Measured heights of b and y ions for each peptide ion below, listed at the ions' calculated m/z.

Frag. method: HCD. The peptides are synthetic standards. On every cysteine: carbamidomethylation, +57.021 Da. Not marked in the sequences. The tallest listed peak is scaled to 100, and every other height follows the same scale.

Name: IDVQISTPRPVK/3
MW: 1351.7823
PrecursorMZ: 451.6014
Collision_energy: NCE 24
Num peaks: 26
147.113 20 y1
229.118 37 b2
246.181 24 y2
250.171 1 y4 2+
298.698 3 y5 2+
328.187 10 b3
343.234 27 y3
349.221 4 y6 2+
392.737 10 y7 2+
449.279 27 y8 2+
456.245 35 b4
499.335 41 y4
513.309 37 y9 2+
554.311 1 b10 2+
562.843 81 y10 2+
569.329 36 b5
596.388 29 y5
603.846 2 b11 2+
620.356 100 y11 2+
656.361 17 b6
697.436 48 y6
757.409 7 b7
784.468 18 y7
897.552 12 y8
1010.563 2 b9
1025.610 1 y9

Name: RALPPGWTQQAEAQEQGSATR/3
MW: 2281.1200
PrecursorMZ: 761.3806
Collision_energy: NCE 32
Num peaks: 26
175.119 36 y1
276.167 9 y2
341.230 100 b3
347.204 14 y3
389.722 9 b7 2+
434.236 9 y4
438.282 9 b4
491.257 36 y5
568.304 23 b10 2+
592.357 27 b6
603.823 32 b11 2+
619.316 32 y6
668.344 18 b12 2+
748.358 45 y7
752.853 27 y14 2+
778.436 50 b7
876.417 36 y8
879.484 23 b8
947.454 55 y9
971.456 9 y18 2+
1007.542 23 b9
1076.497 41 y10
1135.601 9 b10
1147.534 41 y11
1275.592 27 y12
1335.680 9 b12

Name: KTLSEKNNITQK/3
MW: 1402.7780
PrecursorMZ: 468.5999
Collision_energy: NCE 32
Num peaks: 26
147.113 60 y1
230.150 13 b2
275.171 33 y2
302.177 10 y5 2+
343.234 10 b3
359.198 7 y6 2+
376.219 100 y3
401.227 3 b7 2+
423.246 20 y7 2+
430.266 7 b4
458.248 10 b8 2+
487.767 10 y8 2+
489.303 33 y4
531.283 67 y9 2+
559.309 23 b5
565.314 3 b10 2+
587.825 50 y10 2+
603.346 40 y5
629.344 20 b11 2+
638.349 70 y11 2+
687.404 13 b6
717.389 63 y6
801.446 3 b7
845.484 23 y7
974.527 17 y8
1061.559 47 y9

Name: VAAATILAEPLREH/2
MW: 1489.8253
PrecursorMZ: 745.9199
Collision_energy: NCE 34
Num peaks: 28
156.077 18 y1
171.113 51 b2
242.150 67 b3
285.119 4 y2
313.187 18 b4
414.235 16 b5
441.220 7 y3
482.764 5 y8 2+
527.319 9 b6
539.306 2 y9 2+
554.305 3 y4
589.830 2 y10 2+
625.349 5 y11 2+
640.403 3 b7
651.357 94 y5
660.867 2 y12 2+
668.385 1 b13 2+
696.386 4 y13 2+
780.400 37 y6
851.437 93 y7
964.521 100 y8
1077.605 36 y9
1178.653 32 y10
1206.720 2 b12
1249.690 10 y11
1320.727 8 y12
1335.763 2 b13
1391.764 2 y13

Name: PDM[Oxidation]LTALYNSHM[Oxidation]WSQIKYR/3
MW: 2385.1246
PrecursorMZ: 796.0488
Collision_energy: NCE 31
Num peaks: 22
175.119 30 y1
213.087 40 b2
338.182 5 y2
360.122 100 b3
466.277 20 y3
473.206 30 b4
574.254 15 b5
579.361 25 y4
632.816 10 y9 2+
645.291 10 b6
676.332 10 y10 2+
733.354 25 y11 2+
758.375 10 b7
794.452 25 y6
814.886 45 y12 2+
871.428 30 y13 2+
906.946 50 y14 2+
957.470 90 y15 2+
980.531 50 y7
1014.012 25 y16 2+
1087.530 20 y17 2+
1145.043 25 y18 2+

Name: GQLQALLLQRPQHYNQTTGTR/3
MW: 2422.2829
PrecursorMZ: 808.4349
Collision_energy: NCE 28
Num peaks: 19
175.119 5 y1
186.087 60 b2
299.171 22 b3
427.230 3 b4
498.267 8 b5
539.257 5 y9 2+
611.351 8 b6
724.435 3 b7
729.863 14 y12 2+
777.385 6 y7
793.893 28 y13 2+
850.435 60 y14 2+
906.977 82 y15 2+
940.448 5 y8
963.519 82 y16 2+
999.037 100 y17 2+
1063.067 78 y18 2+
1119.609 49 y19 2+
1302.619 8 y11

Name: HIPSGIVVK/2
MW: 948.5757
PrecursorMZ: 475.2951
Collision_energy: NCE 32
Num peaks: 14
147.113 17 y1
246.181 16 y2
251.150 91 b2
345.250 18 y3
350.224 4 y7 2+
458.334 1 y4
492.257 5 b5
515.355 5 y5
602.387 4 y6
605.341 13 b6
699.440 100 y7
704.409 13 b7
803.477 2 b8
812.524 5 y8

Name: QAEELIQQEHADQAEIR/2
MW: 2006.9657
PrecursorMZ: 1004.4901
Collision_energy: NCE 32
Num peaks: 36
175.119 34 y1
200.103 19 b2
288.203 55 y2
329.146 25 b3
417.246 15 y3
458.188 40 b4
470.236 3 y8 2+
488.283 18 y4
571.272 45 b5
598.786 5 y10 2+
616.341 81 y5
662.816 14 y11 2+
684.356 18 b6
719.358 23 y12 2+
731.368 39 y6
775.900 22 y13 2+
802.405 56 y7
812.415 6 b7
840.421 16 y14 2+
904.942 19 y15 2+
939.464 92 y8
940.473 38 b8
1068.507 59 y9
1069.516 20 b9
1196.565 66 y10
1206.575 7 b10
1277.612 5 b11
1324.624 100 y11
1392.639 7 b12
1437.708 51 y12
1520.698 2 b13
1550.792 16 y13
1591.735 1 b14
1679.835 7 y14
1720.777 3 b15
1808.877 5 y15

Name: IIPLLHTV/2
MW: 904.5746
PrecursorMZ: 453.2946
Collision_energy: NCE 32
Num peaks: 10
110.071 24 immonium H
118.086 16 y1
219.134 16 y2
227.175 35 b2
324.228 13 b3
340.211 79 y6 2+
356.193 48 y3
469.277 18 y4
582.361 19 y5
679.414 100 y6

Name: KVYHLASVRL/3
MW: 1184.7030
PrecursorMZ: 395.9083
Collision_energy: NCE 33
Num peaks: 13
132.102 2 y1
264.650 4 b4 2+
288.203 3 y2
387.271 4 y3
391.234 3 b3
398.245 25 y7 2+
474.303 40 y4
479.777 6 y8 2+
528.293 24 b4
545.341 100 y5
658.425 48 y6
795.484 10 y7
958.547 1 y8

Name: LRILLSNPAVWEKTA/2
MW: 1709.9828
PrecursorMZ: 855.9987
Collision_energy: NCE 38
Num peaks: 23
191.103 7 y2
270.192 8 b2
319.198 34 y3
383.277 3 b3
405.763 12 b7 2+
448.240 6 y4
454.290 14 b8 2+
489.808 8 b9 2+
496.361 7 b4
539.343 2 b10 2+
609.445 10 b5
632.382 9 b11 2+
634.320 5 y5
696.477 7 b6
696.904 2 b12 2+
810.520 100 b7
901.478 1 y8
907.572 4 b8
978.609 55 b9
1077.678 70 b10
1263.757 21 b11
1392.800 28 b12
1520.895 4 b13